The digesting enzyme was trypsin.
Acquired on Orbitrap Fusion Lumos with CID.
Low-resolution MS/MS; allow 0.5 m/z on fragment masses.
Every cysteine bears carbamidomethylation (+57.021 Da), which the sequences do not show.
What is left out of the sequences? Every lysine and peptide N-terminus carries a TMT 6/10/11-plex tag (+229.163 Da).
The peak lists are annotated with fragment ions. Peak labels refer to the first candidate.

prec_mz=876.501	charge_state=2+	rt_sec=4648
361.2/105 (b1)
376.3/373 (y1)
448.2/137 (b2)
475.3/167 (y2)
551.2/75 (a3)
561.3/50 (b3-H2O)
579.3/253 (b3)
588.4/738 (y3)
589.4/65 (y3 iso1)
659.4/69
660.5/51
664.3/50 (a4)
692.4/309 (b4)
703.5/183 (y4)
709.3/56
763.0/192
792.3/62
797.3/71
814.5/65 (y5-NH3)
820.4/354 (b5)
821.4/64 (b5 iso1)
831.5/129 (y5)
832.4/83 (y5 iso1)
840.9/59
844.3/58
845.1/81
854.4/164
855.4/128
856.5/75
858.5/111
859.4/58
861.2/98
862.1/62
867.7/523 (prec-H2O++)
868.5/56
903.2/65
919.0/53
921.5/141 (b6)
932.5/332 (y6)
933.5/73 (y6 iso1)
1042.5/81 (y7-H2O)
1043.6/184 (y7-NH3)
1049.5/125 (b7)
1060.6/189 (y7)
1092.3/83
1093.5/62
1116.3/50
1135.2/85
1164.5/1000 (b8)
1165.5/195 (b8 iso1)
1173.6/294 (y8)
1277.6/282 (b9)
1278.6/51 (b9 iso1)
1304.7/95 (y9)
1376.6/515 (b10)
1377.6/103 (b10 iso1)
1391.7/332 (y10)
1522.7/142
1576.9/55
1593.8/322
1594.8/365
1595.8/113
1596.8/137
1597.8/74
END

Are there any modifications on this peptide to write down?
Modifications to report: none.

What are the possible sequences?
MSMLQTQDLVK
How sure: 99%

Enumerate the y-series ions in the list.
y1, y2, y3, y4, y5, y6, y7, y8, y9 and y10.

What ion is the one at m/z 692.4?
mz=692.4; ion=b4; description=the first 4 residues (MSML), charge 1+